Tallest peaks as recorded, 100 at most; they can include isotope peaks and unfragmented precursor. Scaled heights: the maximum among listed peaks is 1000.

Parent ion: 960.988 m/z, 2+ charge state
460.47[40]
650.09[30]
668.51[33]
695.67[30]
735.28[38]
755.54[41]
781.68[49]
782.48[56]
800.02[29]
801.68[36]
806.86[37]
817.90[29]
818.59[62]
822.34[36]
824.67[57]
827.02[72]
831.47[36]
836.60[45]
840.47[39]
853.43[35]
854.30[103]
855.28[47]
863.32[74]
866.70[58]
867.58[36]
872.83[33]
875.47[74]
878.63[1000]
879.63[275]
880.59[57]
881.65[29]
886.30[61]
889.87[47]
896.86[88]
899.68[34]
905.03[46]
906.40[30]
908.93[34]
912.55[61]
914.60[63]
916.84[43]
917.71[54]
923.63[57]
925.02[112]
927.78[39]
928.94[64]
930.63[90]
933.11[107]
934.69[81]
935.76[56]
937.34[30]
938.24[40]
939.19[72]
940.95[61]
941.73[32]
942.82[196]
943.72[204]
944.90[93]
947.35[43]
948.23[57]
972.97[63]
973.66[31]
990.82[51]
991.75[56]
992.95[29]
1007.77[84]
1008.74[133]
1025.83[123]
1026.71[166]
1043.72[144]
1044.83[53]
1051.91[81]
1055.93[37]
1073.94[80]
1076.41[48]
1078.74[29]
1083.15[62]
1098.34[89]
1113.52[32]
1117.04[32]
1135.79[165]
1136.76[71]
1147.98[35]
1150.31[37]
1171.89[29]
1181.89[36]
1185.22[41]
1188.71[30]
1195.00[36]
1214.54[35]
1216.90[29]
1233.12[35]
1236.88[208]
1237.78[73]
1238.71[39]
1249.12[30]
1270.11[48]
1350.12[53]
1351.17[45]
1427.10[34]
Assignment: LESNQLTGSIPSSFGDLR [fairly high]
Chemical formula: C82H133N23O30
Calculated monoisotopic mass: 1919.9589 Da
Explained intensity: 38%
Observed mass: 1919.961 Da
Residues the ladder does not order: L1-L6, S12-F14, G15-R18
Fragment ions: y(4)+ (460.47) | b(6)-NH3+ (668.51) | y(7)+ (781.68) | y(8)+ (878.63) | y(8)+ isotope (879.63) | b(9)-H2O+ (912.55) | b(9)+ (930.63) | y(9)-H2O+ (973.66) | y(9)+ (991.75) | y(9)+ isotope (992.95) | b(10)-H2O+ (1025.83) | b(10)-NH3+ (1026.71) | b(10)+ (1043.72) | b(10)+ isotope (1044.83) | y(10)+ (1078.74) | y(11)+ (1135.79) | y(11)+ isotope (1136.76) | y(12)+ (1236.88) | y(12)+ isotope (1237.78)

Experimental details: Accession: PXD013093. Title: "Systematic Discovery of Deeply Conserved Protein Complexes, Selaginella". The origin of the sample is Selaginella moellendorffii. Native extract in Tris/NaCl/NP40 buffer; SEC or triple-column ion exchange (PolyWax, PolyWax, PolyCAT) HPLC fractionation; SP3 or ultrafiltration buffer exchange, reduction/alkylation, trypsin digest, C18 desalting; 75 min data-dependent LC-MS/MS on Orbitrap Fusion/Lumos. Peptides were produced with trypsin as the protease. Instrument: Orbitrap Fusion Lumos. MS2 resolution: low (0.5 m/z tolerance).